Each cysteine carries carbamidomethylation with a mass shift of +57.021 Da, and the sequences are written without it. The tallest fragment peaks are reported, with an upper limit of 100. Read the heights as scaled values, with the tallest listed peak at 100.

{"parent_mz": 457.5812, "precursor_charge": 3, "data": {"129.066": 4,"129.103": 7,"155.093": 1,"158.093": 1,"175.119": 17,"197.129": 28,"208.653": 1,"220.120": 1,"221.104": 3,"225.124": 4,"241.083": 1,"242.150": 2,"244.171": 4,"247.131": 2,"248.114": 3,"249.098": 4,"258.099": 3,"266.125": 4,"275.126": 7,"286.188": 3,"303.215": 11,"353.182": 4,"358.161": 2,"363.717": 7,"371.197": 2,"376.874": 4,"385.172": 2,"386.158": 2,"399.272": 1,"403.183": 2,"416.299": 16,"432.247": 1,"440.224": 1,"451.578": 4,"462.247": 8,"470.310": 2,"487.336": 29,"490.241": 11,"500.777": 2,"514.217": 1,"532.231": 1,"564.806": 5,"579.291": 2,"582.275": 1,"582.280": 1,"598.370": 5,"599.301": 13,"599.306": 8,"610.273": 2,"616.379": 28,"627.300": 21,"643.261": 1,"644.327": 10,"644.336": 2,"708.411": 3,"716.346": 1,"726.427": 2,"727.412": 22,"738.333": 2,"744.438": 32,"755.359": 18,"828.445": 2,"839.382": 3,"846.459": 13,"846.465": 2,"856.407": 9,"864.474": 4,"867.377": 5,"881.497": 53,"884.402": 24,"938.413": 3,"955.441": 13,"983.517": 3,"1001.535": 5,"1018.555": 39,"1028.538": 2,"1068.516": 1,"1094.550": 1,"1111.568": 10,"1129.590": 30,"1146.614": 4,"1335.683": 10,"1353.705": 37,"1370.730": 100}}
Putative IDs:
* (pyro)-QIQHHQEAIKR (prob. 99%)
Mods: cyclisation to pyroglutamate on the N-terminus; Precursor mass error: +0.2 ppm; Matched intensity: 79%; Backbone bonds with an ion: 9 of 10; Protein's organism: Trichoplusia ni; Precursor neutral mass: 1369.722 Da
Assignments: 1370.730 = precursor | 881.497 = y7 | 1018.555 = y8 | 744.438 = y6 | 1129.590 = y9-17 | 487.336 = y4 | 616.379 = y5 | 197.129 = a2 | 884.402 = b7 | 727.412 = y6-17 | 627.300 = b5 | 755.359 = b6 | 175.119 = y1 | 416.299 = y3 | 955.441 = b8 | 303.215 = y2 | 490.241 = b4 | 856.407 = a7 | 462.247 = a4 | 599.306 = a5 | 363.717 = y6-18^2+ | 275.126 = int HH | 1001.535 = y8-17 | 598.370 = y5-18 | 564.806 = y9-18^2+ | 867.377 = b7-17 | 266.125 = int QH | 225.124 = b2 | 451.578 = precursor-18^3+ | 244.171 = y4^2+ | 1146.614 = y9 | 864.474 = y7-17 | 353.182 = b3 | 286.188 = y2-17 | 938.413 = b8-17 | 403.183 = int QHH | 247.131 = int HH-28 | 726.427 = y6-18 | 242.150 = int IQ | 738.333 = b6-17 | 500.777 = y8-18^2+ | 610.273 = b5-17 | 470.310 = y4-17 | 432.247 = y7-18^2+ | 1068.516 = b9 | 158.093 = y1-17 | 208.653 = y3^2+ | 532.231 = int HHQE | 399.272 = y3-17

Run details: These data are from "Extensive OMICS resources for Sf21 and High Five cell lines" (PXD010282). Species listed for the study: Spodoptera frugiperda and Trichoplusia ni. Proteins were subjected to digestion with trypsin. Fragment peaks have been charge-reduced to 1+ wherever their charge could be determined.